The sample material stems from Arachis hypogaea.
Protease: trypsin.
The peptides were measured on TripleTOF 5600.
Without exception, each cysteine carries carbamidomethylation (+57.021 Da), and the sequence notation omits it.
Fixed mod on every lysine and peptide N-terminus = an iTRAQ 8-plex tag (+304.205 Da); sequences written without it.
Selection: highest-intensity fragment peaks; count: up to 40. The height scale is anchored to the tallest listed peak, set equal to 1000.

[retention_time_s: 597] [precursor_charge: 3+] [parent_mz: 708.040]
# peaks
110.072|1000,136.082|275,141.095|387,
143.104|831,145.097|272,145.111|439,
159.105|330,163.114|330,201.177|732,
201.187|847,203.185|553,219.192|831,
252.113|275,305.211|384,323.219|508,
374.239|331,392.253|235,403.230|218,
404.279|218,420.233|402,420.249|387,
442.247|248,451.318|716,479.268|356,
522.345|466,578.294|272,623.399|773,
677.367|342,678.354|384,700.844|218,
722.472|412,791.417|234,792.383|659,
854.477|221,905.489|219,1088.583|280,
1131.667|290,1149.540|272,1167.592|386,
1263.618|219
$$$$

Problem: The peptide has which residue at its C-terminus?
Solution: Lysine, written K.

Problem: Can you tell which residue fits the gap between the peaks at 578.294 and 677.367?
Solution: The two peaks differ by 99.073; this matches valine (V), residue mass 99.068.

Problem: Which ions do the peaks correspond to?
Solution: [(451.32, "y1 +K"), (522.35, "y2 +A"), (623.40, "y3 +T"), (722.47, "y4 +V"), (1088.58, "y8"), (420.23, "b1 +N[Deamidated]"), (578.29, "b3 +GT"), (677.37, "b4 +V"), (905.49, "b6 +DL"), (1149.54, "b8 +ED"), (1263.62, "b10 +GG"), (700.84, "b11^2 +H"), (792.38, "b13-17^2"), (110.07, "immonium H"), (305.21, "tag ion")]

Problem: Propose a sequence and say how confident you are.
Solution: N[Deamidated]GTVDLEDGGHVTAK
Est. probability: 98%

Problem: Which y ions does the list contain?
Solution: y1, y2, y3, y4 and y8.

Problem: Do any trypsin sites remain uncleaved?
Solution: No missed cleavages.